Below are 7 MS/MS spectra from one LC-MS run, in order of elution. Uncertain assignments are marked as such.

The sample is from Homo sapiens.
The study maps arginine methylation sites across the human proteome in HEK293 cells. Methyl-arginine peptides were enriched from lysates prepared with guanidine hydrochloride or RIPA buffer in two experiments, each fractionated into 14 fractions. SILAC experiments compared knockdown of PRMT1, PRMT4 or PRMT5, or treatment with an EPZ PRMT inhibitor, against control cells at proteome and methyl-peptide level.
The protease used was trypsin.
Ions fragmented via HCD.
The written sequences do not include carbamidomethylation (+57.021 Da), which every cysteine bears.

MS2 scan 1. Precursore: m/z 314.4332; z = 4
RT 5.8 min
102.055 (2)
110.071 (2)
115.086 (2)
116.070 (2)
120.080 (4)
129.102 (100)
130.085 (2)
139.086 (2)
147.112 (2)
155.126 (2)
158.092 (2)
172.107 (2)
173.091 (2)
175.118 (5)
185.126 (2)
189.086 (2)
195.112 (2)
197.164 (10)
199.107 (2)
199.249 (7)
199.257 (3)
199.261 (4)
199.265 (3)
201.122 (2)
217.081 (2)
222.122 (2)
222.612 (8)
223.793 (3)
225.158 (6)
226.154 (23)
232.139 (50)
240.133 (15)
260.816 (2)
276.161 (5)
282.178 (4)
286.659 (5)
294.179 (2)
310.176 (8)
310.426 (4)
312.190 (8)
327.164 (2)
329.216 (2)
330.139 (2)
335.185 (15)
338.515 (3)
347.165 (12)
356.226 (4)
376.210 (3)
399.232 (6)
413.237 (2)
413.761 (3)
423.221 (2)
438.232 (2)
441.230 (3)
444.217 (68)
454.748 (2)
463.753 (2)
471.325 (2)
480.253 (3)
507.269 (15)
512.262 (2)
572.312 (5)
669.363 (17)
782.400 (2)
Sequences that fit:
#1 KLSEKPKPN[+0.9840]GR [high]
Calculated mass: 1253.7092 Da
Protein: Protein LYRIC (MTDH, Q86UE4)
Order not shown by the fragments: none
Peak assignments:
imm(E)	102.055
y1-NH3	158.092
y1	175.118
int SE-CO	189.086
int LS	201.122
int SE	217.081
y4^2	222.612
y6^3	223.793
b2-NH3	225.158
int KP	226.154
y2	232.139
y5^2	286.659
precursor-NH3^4	310.176
precursor-NH3^4+i	310.426
b3-NH3	312.190
b3	329.216
y3-NH3	330.139
y6^2	335.185
y9^3	338.515
y3	347.165
y10^3	376.210
y7^2	399.232
int PKPN[+0.9840]	438.232
b4-NH3	441.230
y4	444.217
y8-H2O^2	454.748
y8^2	463.753
y9^2	507.269
y5	572.312
y6	669.363

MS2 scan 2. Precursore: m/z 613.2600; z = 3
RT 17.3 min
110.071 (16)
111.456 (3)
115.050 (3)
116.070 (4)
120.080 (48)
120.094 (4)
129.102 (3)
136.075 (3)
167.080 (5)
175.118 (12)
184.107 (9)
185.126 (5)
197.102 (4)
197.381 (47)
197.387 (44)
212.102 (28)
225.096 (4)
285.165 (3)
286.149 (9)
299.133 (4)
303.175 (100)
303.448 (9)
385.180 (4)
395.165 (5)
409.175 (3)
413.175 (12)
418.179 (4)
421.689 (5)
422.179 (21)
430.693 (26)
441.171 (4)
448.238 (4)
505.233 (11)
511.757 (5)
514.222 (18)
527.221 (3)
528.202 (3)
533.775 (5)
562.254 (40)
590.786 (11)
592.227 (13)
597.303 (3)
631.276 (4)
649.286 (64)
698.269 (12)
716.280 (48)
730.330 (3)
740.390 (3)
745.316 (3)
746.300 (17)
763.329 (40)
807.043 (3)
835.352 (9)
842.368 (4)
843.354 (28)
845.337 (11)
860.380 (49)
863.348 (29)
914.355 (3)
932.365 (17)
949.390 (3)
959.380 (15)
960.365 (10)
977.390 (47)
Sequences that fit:
#1 STSHTSDFNPNSGSDQR at M+1 [fairly high]
Calculated mass: 1835.7670 Da
Protein: Ataxin-2 (ATXN2, Q99700)
Order not shown by the fragments: S1-H4, S6-D7, S14-D15
Peak assignments:
imm(H)	110.071
imm(F)	120.080
y1	175.118
int NP-CO	184.107
int SH-CO	197.102
int NP	212.102
int SH	225.096
y2-H2O	285.165
y2-NH3	286.149
int PNS	299.133
y2	303.175
a4	385.180
b4-H2O	395.165
b4	413.175
y8-H2O^2	421.689
y8-NH3^2	422.179
y8^2	430.693
int HTSD	441.171
y4	505.233
b5	514.222
y5	562.254
y6-H2O	631.276
y6	649.286
b7-H2O	698.269
b7	716.280
y7-H2O	745.316
y7-NH3	746.300
y7	763.329
a8	835.352
y8-H2O	842.368
y8-NH3	843.354
b8-H2O	845.337
y8	860.380
b8	863.348
a9	949.390
b9-H2O	959.380
b9-NH3	960.365
b9	977.390

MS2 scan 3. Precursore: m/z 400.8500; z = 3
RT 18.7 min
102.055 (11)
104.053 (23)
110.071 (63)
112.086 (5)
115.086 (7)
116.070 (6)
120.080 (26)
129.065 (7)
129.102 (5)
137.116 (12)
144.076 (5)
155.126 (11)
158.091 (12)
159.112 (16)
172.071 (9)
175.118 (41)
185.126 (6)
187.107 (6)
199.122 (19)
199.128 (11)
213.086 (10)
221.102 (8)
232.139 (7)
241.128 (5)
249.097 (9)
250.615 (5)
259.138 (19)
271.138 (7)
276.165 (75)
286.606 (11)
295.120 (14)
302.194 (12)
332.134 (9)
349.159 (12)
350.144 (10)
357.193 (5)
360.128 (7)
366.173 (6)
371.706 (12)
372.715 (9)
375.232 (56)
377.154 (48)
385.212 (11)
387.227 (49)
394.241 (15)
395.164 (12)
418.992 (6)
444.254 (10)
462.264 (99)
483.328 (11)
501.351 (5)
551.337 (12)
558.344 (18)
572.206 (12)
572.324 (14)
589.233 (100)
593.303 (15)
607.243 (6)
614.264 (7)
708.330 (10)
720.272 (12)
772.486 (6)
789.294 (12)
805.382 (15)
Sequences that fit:
#1 EQHPDMSVTR at M+1 [fairly high]
Calculated mass: 1198.5401 Da
Protein: Band 4.1-like protein 2 (EPB41L2, O43491)
Order not shown by the fragments: E1-H3
Peak assignments:
a1	102.055
imm(M)	104.053
imm(H)	110.071
imm(R-NH3)	112.086
y1-NH3	158.091
int SV-CO	159.112
y1	175.118
int SV	187.107
int PD	213.086
y2-NH3	259.138
y2	276.165
b5-H2O^2	295.120
int HPD	350.144
y3	375.232
b3-H2O	377.154
b3	395.164
y4-H2O	444.254
y4	462.264
b5-H2O	589.233
y5	593.303
b5	607.243
y6	708.330
b6-H2O	720.272
y7	805.382

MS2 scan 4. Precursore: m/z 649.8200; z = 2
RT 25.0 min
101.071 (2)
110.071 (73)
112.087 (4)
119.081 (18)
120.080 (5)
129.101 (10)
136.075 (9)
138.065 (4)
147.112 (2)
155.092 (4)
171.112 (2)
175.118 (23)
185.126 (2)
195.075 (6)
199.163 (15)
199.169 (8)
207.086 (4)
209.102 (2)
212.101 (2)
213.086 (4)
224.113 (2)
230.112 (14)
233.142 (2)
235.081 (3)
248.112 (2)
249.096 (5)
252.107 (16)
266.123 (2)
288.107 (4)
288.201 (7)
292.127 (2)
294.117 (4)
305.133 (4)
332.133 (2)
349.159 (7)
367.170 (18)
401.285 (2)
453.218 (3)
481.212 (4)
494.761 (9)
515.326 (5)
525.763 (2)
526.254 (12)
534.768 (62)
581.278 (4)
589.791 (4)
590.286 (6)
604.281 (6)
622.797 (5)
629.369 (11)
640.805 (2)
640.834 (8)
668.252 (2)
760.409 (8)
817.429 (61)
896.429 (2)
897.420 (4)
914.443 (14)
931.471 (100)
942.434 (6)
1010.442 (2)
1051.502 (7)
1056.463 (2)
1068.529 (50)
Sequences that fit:
#1 TQHNGMNNIIR at M+1 [fairly high]
Calculated mass: 1296.6357 Da
Protein: E3 ubiquitin-protein ligase HUWE1 (HUWE1, Q7Z6Z7)
Order not shown by the fragments: T1-Q2
Peak assignments:
imm(Q)	101.071
imm(H)	110.071
imm(R-NH3)	112.087
y1	175.118
b2-H2O	212.101
b2-NH3	213.086
int HN-CO	224.113
b2	230.112
int HN	252.107
int QH	266.123
y2	288.201
b3-H2O	349.159
b3	367.170
y3	401.285
a4	453.218
b4	481.212
y4	515.326
y9-NH3^2	526.254
y9^2	534.768
y10-NH3^2	590.286
y5	629.369
precursor-NH3^2	640.805
y6	760.409
y7	817.429
y8-NH3	914.443
y8	931.471
b9	1010.442
y9-NH3	1051.502
y9	1068.529

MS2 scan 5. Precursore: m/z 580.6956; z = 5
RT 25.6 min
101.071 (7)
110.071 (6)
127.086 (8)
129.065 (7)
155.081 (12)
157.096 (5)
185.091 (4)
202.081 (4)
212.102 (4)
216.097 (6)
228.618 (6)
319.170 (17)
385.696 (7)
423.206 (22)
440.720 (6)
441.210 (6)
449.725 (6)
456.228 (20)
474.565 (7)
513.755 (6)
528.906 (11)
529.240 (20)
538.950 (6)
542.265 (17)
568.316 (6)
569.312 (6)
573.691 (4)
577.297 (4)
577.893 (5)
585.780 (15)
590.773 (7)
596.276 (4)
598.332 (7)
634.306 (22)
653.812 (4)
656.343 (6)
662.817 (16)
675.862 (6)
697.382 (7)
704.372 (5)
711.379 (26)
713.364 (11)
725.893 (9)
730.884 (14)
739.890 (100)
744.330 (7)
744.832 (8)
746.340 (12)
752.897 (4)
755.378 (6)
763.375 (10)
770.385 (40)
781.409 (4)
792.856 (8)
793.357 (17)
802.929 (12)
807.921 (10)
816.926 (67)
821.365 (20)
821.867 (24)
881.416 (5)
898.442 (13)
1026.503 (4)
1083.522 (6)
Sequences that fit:
#1 [+42.0106]-AGGTLGRAGAGRGAPEGPGPSGGAQGGSIHSGR [fairly high]
Calculated mass: 2898.4193 Da
Protein: Sulfiredoxin-1 (SRXN1, Q9BYN0)
Order not shown by the fragments: A1-G17, G23-A24, S31-R33
Peak assignments:
imm(Q)	101.071
imm(H)	110.071
int GP-CO	127.086
int AG	129.065
int GP	155.081
int PS-CO	157.096
int PS	185.091
int SGG	202.081
int GPG	212.102
int GGT	216.097
y4^2	228.618
y3	319.170
y8^2	385.696
y14^3	423.206
y9-H2O^2	440.720
y9-NH3^2	441.210
y9^2	449.725
y4	456.228
y16^3	474.565
y11^2	513.755
y12^2	542.265
y5	569.312
b20^3	577.297
y13^2	585.780
y14^2	634.306
y15-H2O^2	653.812
y6	656.343
y15^2	662.817
y7	713.364
y8	770.385
y9-NH3	881.416
y9	898.442
y11	1026.503
y12	1083.522

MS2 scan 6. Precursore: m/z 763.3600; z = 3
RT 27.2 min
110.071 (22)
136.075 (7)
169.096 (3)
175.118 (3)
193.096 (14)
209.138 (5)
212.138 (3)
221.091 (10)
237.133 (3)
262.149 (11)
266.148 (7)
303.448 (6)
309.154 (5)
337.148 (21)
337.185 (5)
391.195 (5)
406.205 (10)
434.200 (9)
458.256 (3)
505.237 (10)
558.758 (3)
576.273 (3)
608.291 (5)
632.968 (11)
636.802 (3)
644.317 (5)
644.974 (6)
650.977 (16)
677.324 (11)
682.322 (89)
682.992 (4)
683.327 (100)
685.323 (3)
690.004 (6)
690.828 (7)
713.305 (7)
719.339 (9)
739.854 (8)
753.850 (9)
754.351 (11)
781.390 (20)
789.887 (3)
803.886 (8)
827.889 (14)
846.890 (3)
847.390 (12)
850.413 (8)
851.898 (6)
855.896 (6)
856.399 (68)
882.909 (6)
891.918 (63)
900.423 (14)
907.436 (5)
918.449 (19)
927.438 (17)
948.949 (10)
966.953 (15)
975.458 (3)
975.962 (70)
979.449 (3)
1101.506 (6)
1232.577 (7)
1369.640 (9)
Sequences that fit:
#1 GYLGPPHQGPPMHHVPGHESR at M+1 [fairly high]
Calculated mass: 2286.0865 Da
Protein: Cleavage stimulation factor subunit 2 (CSTF2, P33240)
Order not shown by the fragments: G1-Y2, L3-G4, H7-Q8, P10-M12, P16-H18
Peak assignments:
imm(H)	110.071
imm(Y)	136.075
y1	175.118
a2	193.096
int HV-CO	209.138
b2	221.091
int HV	237.133
y2	262.149
b4	391.195
y6	682.322
y6+i	683.327
b13^2	685.323
y12^2	690.828
y13^2	719.339
b14^2	753.850
b14^2+i	754.351
y7	781.390
b8	850.413
y15^2	851.898
y16-NH3^2	891.918
y16^2	900.423
b9	907.436
y8	918.449
b18^2	948.949
b12	1232.577
b13	1369.640

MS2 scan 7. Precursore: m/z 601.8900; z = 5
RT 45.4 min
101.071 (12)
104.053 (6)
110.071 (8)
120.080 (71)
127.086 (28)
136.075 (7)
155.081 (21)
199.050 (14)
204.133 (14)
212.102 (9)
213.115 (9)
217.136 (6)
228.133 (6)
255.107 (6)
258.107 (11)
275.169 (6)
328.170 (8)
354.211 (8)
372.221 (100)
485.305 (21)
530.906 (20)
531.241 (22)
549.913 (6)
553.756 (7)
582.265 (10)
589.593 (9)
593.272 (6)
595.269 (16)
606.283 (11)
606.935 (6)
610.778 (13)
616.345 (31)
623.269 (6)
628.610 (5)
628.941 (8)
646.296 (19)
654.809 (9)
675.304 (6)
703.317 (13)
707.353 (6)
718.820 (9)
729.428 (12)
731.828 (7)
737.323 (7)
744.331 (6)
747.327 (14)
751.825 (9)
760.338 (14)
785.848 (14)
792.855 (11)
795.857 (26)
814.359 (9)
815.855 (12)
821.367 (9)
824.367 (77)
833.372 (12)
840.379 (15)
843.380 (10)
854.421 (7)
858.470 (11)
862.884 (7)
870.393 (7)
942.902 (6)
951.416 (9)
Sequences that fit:
#1 GRGGPPGQFHDNANGGQN[+0.9840]GTVQEIMIPAGK [medium]
#2 GRGGPPGQFHDNANGGQNGTVQEIMIPAGK at M+1 [very low]
#3 GRGGPPGQFHDNANGGQNGTVQ[+0.9840]EIMIPAGK [very low]
Protein: Far upstream element-binding protein 2 (KHSRP, Q92945)
Peak assignments under the best match:
imm(Q)	101.071
imm(M)	104.053
imm(H)	110.071
imm(F)	120.080
int GP-CO	127.086
int GP	155.081
y2	204.133
int GGP	212.102
b5^2	213.115
int VQ	228.133
int QE	258.107
y3	275.169
b4	328.170
y4-H2O	354.211
y4	372.221
y5	485.305
b17^3	549.913
b11^2	553.756
b12^2	610.778
y6	616.345
b13^2	646.296
b14^2	703.317
b8	707.353
y7	729.428
b15^2	731.828
b16-NH3^2	751.825
b16^2	760.338
b17-NH3^2	815.855
b17^2	824.367
b9	854.421
y8	858.470